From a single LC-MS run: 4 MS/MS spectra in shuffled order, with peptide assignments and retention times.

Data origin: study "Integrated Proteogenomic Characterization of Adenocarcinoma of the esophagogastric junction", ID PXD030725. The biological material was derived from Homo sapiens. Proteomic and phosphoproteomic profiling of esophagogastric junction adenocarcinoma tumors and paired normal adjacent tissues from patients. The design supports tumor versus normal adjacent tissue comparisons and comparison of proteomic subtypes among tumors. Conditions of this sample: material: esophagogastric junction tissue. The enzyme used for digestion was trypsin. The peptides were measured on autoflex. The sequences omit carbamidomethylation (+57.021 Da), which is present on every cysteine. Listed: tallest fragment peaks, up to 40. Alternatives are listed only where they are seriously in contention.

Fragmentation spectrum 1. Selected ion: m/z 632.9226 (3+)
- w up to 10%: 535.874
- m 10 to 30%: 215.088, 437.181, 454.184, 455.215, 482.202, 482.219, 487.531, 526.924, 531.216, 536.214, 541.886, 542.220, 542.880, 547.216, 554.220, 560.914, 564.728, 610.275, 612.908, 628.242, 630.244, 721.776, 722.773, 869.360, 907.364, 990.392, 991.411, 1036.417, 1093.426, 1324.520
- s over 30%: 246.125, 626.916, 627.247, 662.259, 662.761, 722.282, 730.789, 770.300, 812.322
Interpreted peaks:
a2+ 246.125
b3+ 437.181
y6++ 454.184
y3+ 482.219
y11+++ 487.531
int YHTE 531.216
y12+++ 541.886
y12+++ isotope 542.220
y8++ 547.216
y4+ 610.275
prec-H2O+++ 626.916
prec-NH3+++ 627.247
y10++ 662.259
y10++ isotope 662.761
y11-H2O++ 721.776
y11-NH3++ 722.282
y11++ 730.789
y5+ 770.300
y12++ 812.322
y6+ 907.364
b8+ 990.392
y7+ 1036.417
y8+ 1093.426
Rank 1: CLYHTEGEHCQFCR
Probability correct: 99%
Eluted at 14.6 min

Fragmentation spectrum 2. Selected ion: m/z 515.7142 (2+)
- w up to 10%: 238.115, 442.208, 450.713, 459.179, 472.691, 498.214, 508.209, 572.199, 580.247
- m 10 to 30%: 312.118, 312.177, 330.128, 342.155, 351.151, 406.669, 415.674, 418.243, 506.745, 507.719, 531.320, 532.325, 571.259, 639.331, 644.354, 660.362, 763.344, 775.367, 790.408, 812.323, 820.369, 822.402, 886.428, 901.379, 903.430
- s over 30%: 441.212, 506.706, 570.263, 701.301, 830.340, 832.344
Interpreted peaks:
b3-H2O+ 312.118
y2+ 312.177
b3+ 330.128
y5-H2O++ 342.155
y5++ 351.151
y6-H2O++ 406.669
y6++ 415.674
y3+ 441.212
prec-H2O++ 506.706
y4+ 570.263
b5-H2O+ 572.199
y5+ 701.301
y6-H2O+ 812.323
y6+ 830.340
y7+ 901.379
Rank 1: EAEMEEHR
Probability correct: 99%
Eluted at 6.7 min

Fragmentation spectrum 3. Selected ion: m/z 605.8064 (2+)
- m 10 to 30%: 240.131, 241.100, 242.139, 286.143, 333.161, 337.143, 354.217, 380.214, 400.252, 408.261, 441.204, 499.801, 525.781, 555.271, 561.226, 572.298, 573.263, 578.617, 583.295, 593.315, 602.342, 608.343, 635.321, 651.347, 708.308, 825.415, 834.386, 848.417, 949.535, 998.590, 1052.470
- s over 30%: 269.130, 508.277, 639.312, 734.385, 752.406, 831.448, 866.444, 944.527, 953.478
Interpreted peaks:
b3-H2O+ 240.131
b5-H2O+ 441.204
y4+ 508.277
b6-NH3+ 555.271
b6+ 572.298
y5+ 639.312
y6-H2O+ 734.385
y6+ 752.406
y7-H2O+ 848.417
y7+ 866.444
y8+ 953.478
Rank 1: GSLSNLMDFVK
Probability correct: 99%
Eluted at 69.8 min

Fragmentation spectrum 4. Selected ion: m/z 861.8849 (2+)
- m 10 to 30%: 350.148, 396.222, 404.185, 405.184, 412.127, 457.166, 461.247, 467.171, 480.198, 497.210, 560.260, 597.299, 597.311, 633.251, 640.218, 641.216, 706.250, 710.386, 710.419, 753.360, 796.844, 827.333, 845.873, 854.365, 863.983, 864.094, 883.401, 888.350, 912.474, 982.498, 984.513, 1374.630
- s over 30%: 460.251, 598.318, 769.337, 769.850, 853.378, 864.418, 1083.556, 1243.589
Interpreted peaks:
y4+ 460.251
b4+ 480.198
y5+ 597.311
b5+ 640.218
y6+ 710.386
y13++ 769.337
prec-NH3++ 853.378
y9+ 982.498
y10+ 1083.556
y11+ 1243.589
y12+ 1374.630
Rank 1: GQYMCTASNLHGLDR
Probability correct: 99%
Eluted at 27.7 min